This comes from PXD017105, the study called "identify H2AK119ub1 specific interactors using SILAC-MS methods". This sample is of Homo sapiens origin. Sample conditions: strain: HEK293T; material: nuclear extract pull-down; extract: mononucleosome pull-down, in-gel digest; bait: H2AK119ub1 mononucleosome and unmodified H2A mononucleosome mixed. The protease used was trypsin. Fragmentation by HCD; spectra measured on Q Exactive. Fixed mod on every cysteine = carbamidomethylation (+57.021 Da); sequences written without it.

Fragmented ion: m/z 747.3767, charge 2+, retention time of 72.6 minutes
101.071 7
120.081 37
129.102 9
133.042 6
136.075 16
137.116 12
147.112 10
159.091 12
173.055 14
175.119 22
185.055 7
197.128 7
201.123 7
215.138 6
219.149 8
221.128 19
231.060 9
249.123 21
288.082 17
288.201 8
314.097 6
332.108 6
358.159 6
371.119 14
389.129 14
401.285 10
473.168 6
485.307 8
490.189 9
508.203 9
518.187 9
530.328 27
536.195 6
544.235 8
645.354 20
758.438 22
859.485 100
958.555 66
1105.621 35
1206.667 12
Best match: GN(deam)DTFVTLDEILR (secure)
PTMs: deamidation on N2
Molecular formula: C65H104N16O24
Theoretical neutral mass: 1492.7409 Da
Precursor error: -1.4 ppm
Cleavages seen: 11 of 12
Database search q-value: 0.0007
From protein: Double-strand break repair protein MRE11 (MRE11, P49959)
Protein positions: 33-45
Neutral mass: 1492.739 Da
Identified fragments:
Imm-F 120.081
b2 173.055
y1 175.119
internal TL-H2O 197.128
internal VT 201.123
internal TL 215.138
internal TF-CO 221.128
internal N(deam)D 231.060
internal TF 249.123
b3 288.082
y2 288.201
internal N(deam)DT-H2O 314.097
internal N(deam)DT 332.108
internal LDE 358.159
b4-H2O 371.119
b4 389.129
y3 401.285
a5 508.203
b5-H2O 518.187
y4 530.328
b5 536.195
y5 645.354
y6 758.438
y7 859.485
y8 958.555
y9 1105.621
y10 1206.667